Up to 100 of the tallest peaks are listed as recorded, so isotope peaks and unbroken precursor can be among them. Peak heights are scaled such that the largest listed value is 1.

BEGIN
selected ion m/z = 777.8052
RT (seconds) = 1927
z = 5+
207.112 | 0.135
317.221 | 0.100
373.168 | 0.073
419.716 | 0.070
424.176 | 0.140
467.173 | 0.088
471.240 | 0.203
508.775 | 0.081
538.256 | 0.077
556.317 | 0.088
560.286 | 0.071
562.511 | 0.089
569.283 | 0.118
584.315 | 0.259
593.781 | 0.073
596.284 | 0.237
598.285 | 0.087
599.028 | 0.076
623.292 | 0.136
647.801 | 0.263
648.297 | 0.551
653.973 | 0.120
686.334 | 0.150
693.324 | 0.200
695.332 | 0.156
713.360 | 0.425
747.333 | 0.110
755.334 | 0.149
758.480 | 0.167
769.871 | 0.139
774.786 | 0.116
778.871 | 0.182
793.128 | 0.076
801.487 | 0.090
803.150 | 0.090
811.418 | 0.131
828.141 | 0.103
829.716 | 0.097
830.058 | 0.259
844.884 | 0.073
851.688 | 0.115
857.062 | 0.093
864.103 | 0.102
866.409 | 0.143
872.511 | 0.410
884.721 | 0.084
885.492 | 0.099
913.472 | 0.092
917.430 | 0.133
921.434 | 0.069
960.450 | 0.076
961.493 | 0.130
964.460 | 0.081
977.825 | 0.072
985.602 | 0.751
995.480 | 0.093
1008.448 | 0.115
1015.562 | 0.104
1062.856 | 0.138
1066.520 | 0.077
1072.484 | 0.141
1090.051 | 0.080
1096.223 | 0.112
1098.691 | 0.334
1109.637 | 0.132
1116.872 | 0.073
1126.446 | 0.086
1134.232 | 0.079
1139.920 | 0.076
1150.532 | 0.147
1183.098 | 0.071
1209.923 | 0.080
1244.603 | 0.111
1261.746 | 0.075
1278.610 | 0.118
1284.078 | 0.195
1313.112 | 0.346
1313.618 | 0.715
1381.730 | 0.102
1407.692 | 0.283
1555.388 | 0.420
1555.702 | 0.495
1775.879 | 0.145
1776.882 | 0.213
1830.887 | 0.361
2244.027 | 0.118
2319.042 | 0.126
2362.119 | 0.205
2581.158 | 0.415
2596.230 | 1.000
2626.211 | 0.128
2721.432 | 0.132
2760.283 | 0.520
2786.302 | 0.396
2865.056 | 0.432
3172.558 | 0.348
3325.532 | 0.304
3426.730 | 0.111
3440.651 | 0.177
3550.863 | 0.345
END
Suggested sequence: SFVHLEPMSHELPC[+57.0215]GHTQTVQAHYILNGGTLLGLK
Confidence in the match: 0.90
Elemental formula: C173H270N48O50S2 | Calculated mass: 3883.9502 Da | Precursor mass error: +10.1 ppm | Bond coverage: 13 of 34 | Protein: Alpha-2-macroglobulin (A2M, P01023) | Residues: 457-491 | Order not shown by the fragments: S1-H4, P7-E11, P13-T17, Q18-A22, G28-L32, G33-K35
Peak assignments: 317.22 (y3) | 758.48 (y8) | 872.51 (y9) | 985.60 (y10) | 1098.69 (y11) | 1261.75 (y12) | 3172.56 (y29) | 471.24 (b4) | 584.32 (b5) | 713.36 (b6) | 647.80 (b11^2) | 1407.69 (b12) | 653.97 (b17^3) | 829.72 (b22^3) | 695.33 (b12-H2O^2) | 3325.53 (b30-NH3) | 1775.88 (b32-H2O^2) | 207.11 (a2) | 830.06 (b22^3 isotope)

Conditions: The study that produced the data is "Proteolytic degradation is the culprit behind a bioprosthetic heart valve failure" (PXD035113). The specimen is from Homo sapiens. The digestion used trypsin. Note that the instrument was maXis.